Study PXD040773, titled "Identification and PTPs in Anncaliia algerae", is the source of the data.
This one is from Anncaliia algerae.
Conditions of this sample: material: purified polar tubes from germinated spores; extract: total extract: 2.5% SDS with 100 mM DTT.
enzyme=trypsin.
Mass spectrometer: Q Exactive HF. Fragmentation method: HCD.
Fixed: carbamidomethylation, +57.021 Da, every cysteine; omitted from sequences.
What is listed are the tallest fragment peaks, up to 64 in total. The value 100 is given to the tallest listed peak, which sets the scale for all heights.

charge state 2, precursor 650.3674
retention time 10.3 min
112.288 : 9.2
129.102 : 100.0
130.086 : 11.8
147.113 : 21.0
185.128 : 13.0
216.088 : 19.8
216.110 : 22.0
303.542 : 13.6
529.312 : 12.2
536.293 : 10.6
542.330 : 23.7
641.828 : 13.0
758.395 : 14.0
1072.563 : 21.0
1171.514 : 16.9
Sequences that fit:
1. KVTEQTAPNALK, probability 0.90
Calculated monoisotopic mass: 1298.7194 Da; Intensity explained: 60%; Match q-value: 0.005; From protein: Bromo domain-containing protein (H312_02738, A0A059EYC7); Position in protein: 1139-1150; Species: Anncaliia algerae; Residues whose order the peaks leave open: K1-V2, T3-A7, P8-L11
Explained peaks:
| m/z | ion |
|---|---|
| 129.10 | y1-H2O |
| 542.33 | y5 |
| 1072.56 | y10 |
| 147.11 | y1 |
| 758.40 | b7 |
| 130.09 | y1-NH3 |